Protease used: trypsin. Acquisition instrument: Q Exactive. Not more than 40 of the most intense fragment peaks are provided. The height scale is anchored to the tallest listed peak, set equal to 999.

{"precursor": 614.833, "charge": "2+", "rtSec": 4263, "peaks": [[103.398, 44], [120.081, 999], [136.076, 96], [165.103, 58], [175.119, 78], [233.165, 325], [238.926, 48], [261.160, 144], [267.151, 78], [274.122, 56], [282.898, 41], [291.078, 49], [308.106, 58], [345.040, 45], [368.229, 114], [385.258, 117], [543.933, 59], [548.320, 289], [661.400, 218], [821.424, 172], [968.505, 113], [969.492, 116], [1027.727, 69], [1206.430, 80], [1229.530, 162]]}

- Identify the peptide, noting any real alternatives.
  LFFC[+57.0215]LYPIR, confident, 99%

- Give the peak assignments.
  immonium F 120.081
a_2 233.165
y_4 548.320
y_5 661.400
y_6 821.424
b_2 261.160
y_3 385.258
y_3-NH3 368.229
y_7 968.505
immonium Y 136.076
y_1 175.119
FC[+57.0215] internal 308.106
C[+57.0215]L internal 274.122

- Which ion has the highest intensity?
  m/z: 120.081 | Ion: immonium F | Description: the immonium ion of phenylalanine